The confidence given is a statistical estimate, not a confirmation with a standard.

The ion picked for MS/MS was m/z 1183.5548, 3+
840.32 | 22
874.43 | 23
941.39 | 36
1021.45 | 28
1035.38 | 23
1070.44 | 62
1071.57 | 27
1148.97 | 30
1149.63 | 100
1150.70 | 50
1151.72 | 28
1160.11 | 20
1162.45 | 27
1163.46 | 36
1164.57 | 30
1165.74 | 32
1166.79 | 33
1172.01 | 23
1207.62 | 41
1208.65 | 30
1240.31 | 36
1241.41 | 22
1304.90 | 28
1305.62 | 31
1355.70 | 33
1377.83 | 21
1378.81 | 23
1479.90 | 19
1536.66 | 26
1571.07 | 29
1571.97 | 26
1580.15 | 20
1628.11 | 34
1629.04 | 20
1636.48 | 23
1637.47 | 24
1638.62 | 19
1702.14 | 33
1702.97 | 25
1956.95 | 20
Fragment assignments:
ion	m/z
y(7)	840.32
b(7)	874.43
y(8)	941.39
b(8)	1021.45
y(18)²⁺	1035.38
y(9)	1070.44
y(9)+i	1071.57
b(9)	1149.63
b(9)+i	1150.70
b(20)-H2O²⁺	1162.45
b(20)²⁺	1172.01
y(10)	1207.62
y(10)+i	1208.65
b(21)²⁺	1240.31
b(22)²⁺	1304.90
a(11)	1305.62
y(12)	1377.83
b(26)²⁺	1536.66
b(27)²⁺	1580.15
b(28)²⁺	1636.48
b(29)²⁺	1702.14
Suggested sequence: FRC(cam)PEALFQPSFLGMESC(pam)GIHETTFNSIMK
How sure: moderate
Observed mass: 3547.643 Da

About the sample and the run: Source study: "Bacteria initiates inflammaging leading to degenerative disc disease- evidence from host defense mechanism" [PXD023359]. organism=Homo sapiens. Sample details: clinical group: herniated disc. Protease used: trypsin. Instrument: LTQ Orbitrap Velos (fragmentation by CID). Fragment masses are of low resolution, good to about 0.5 m/z.